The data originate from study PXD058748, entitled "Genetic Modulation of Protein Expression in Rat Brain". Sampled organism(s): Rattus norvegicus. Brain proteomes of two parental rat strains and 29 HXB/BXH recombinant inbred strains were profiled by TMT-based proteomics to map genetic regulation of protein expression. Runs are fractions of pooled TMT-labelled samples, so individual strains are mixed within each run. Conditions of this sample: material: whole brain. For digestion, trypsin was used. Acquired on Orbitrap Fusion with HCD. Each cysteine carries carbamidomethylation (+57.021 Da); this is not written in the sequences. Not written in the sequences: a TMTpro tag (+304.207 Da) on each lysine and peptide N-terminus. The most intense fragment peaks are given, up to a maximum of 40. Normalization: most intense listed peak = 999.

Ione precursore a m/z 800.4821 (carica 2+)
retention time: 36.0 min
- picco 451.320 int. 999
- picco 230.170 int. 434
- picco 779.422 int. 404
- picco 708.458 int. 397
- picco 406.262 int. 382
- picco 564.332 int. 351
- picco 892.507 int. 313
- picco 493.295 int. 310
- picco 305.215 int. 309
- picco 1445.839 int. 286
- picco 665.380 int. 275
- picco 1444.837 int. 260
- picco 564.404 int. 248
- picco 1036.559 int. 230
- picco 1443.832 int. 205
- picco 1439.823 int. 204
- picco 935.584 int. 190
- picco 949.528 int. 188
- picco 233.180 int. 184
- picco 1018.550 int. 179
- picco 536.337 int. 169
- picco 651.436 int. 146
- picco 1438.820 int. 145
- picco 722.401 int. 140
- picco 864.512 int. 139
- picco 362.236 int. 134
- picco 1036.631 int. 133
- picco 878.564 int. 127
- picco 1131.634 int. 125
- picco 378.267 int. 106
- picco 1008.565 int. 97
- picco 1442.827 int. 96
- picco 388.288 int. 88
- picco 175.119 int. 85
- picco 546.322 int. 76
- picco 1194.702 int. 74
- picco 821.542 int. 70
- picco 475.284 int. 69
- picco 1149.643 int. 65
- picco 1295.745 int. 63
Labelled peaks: y1 +K at 451.320, y2 +I at 564.404, y3 +S at 651.436, y4 +G at 708.458, y5 +L at 821.542, y6 +G at 878.564, y7 +G at 935.584, y8 +T at 1036.631, y10 +SA at 1194.702, b1 +T at 406.262, b2 +S at 493.295, b3 +A at 564.332, b4 +T at 665.380, b5 +G at 722.401, b6 +G at 779.422, b7 +L at 892.507, b8 +G at 949.528, b9 +S at 1036.559, b10 +I at 1149.643, b2-H2O at 475.284, b3-H2O at 546.322, b9-H2O at 1018.550, b10-H2O at 1131.634, a1 at 378.267, a3 at 536.337, a7 at 864.512, a9 at 1008.565, whole tag at 305.215
Candidates:
* TSATGGLGSIK: secure, 99%
Molecular formula: C57[13C]14H124N14[15N]4O22
Calculated monoisotopic mass: 1598.9489 Da
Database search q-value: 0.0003
Protein's organism: Rattus norvegicus
Neutral mass: 1598.950 Da
Residues the ladder does not order: none